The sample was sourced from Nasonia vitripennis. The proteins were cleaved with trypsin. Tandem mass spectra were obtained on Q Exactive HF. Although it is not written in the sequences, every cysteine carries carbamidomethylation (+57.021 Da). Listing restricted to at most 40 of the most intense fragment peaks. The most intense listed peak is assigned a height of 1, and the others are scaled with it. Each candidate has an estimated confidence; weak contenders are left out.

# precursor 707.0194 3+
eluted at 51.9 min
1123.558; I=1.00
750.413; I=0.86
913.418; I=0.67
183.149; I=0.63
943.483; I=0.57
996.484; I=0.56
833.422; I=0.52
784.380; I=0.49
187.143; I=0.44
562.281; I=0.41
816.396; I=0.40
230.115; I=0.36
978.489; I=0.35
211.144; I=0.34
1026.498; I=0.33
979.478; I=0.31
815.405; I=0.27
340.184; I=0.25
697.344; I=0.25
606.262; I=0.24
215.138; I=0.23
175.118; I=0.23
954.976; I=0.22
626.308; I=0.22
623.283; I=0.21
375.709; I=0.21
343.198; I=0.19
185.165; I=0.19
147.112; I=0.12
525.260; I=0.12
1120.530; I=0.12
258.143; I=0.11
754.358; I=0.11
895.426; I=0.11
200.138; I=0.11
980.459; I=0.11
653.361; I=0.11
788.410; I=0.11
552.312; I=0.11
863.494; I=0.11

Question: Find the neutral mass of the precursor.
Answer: From (m/z − 1.00728) × 3 we get 2118.036 Da.

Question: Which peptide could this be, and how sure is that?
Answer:
1. QVGHNSPLYPLESATSYQK (confidence 0.99)

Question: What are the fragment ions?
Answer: 147.112 -> y1; 183.149 -> internal PL-CO; 200.138 -> a2; 211.144 -> internal PL; 258.143 -> y2-NH3; 340.184 -> internal PLE; 525.260 -> y4; 562.281 -> y10 2+; 606.262 -> b6-NH3; 623.283 -> b6; 626.308 -> y5; 697.344 -> y6; 784.380 -> y7; 815.405 -> b8-H2O; 816.396 -> b8-NH3; 833.422 -> b8; 913.418 -> y8; 978.489 -> b9-H2O; 996.484 -> b9; 1026.498 -> y9; 1123.558 -> y10